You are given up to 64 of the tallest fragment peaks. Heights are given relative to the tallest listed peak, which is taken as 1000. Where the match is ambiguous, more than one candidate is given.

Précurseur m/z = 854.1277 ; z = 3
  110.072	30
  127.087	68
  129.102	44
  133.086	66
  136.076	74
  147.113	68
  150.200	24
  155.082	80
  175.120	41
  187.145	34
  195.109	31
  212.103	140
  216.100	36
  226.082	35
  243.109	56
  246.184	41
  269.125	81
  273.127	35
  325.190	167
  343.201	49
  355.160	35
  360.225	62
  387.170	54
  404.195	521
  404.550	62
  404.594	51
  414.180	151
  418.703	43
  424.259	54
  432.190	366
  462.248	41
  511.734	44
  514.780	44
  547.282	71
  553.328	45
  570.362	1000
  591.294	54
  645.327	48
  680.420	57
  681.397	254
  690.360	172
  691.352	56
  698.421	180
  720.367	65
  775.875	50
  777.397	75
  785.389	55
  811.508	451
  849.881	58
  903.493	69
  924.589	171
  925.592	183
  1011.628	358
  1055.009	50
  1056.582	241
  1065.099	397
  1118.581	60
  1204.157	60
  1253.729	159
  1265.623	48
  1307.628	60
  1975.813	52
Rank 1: GPGGYPGGIHEVSVNQSLLQPLNVK (prob. 99%)
Theoretical neutral mass: 2559.3445 Da
Error: +6.5 ppm
Intensity explained: 79%
Bonds covered: 14 of 24
Source protein: Keratin, type II cytoskeletal 2 epidermal (KRT2, P35908)
Residues: 142-166
Organism: Homo sapiens
Precursor neutral mass: 2559.361 Da
Residues whose order the peaks leave open: G1-P2, P6-E11, V12-V14, N15-Q16, P21-L22
Interpreted peaks:
147.113  y1+
246.184  y2+
360.225  y3+
570.362  y5+
698.421  y6+
811.508  y7+
924.589  y8+
1011.628  y9+
1253.729  y11+
1065.099  y20++
155.082  b2+
212.103  b3+
269.125  b4+
432.190  b5+
511.734  b11++
1307.628  b14+
129.102  y1-H2O+
343.201  y3-NH3+
553.328  y5-NH3+
681.397  y6-NH3+
1056.582  y20-NH3++
414.180  b5-H2O+
645.327  b14-H2O++
127.087  a2+
404.195  a5+
216.100  QS internal
243.109  NQ internal
325.190  PLN internal
424.259  PLNV internal
462.248  PGGIH internal
591.294  PGGIHE internal
110.072  imm. H
136.076  imm. Y
925.592  y8+ isotope

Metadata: In terms of species, the sample is from Homo sapiens. Note that fragmentation was by HCD.